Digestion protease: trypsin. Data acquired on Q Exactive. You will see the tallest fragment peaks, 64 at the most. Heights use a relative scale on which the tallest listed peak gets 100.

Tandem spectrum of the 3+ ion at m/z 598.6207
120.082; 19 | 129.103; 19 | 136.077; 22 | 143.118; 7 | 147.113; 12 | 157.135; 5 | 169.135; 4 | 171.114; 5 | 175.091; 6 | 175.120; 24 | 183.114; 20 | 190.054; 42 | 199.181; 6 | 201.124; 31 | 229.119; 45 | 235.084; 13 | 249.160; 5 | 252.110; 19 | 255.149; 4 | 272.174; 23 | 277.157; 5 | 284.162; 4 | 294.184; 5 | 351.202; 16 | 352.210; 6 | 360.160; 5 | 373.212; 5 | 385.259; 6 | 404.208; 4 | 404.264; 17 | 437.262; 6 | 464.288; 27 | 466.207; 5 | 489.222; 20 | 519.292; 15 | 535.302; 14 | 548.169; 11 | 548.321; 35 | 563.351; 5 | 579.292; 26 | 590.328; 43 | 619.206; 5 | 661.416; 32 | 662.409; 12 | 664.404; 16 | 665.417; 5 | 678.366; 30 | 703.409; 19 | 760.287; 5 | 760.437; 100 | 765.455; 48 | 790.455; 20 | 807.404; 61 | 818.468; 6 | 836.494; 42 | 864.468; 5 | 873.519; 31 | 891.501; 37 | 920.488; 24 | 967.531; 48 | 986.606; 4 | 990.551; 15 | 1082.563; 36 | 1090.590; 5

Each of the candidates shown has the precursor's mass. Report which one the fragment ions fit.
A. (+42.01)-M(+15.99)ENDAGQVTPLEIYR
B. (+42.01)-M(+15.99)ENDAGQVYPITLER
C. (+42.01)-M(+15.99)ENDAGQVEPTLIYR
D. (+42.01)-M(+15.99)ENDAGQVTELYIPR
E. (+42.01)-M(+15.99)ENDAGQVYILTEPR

(+42.01)-M(+15.99)ENDAGQVTELYIPR, choice D.

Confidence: firm
Fragment ions: 136.077 = imm. Y, 175.120 = y1+, 190.054 = b1+, 255.149 = y2-NH3+, 272.174 = y2+, 385.259 = y3+, 548.169 = b4+, 548.321 = y4+, 619.206 = b5+, 661.416 = y5+, 790.455 = y6+, 891.501 = y7+